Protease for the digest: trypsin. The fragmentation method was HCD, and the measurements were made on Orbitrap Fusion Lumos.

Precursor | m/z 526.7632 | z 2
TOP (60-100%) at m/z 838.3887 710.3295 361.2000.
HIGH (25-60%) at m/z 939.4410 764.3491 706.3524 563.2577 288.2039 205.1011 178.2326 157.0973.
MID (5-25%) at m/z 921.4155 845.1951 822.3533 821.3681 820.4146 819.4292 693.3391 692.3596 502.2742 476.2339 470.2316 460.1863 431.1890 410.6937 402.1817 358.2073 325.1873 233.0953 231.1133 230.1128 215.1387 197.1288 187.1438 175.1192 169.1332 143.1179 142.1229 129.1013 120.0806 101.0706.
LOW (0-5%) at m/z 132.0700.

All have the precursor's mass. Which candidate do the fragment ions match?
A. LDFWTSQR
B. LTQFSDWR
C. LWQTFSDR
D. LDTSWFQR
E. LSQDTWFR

Chosen: B (LTQFSDWR). Matched b and y ion counts: 2 for A, 8 for B, 2 for C, 2 for D and 2 for E.

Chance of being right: 99%
Marked peaks: [(101.07, "imm Q"), (120.08, "imm F"), (175.12, "y_1"), (187.14, "a_2"), (197.13, "b_2-H2O"), (215.14, "b_2"), (230.11, "internal-TQ"), (325.19, "b_3-H2O"), (361.20, "y_2"), (410.69, "y_6-H2O(2+)"), (476.23, "y_3"), (563.26, "y_4"), (710.33, "y_5"), (821.37, "y_6-NH3"), (838.39, "y_6"), (921.42, "y_7-H2O"), (939.44, "y_7")]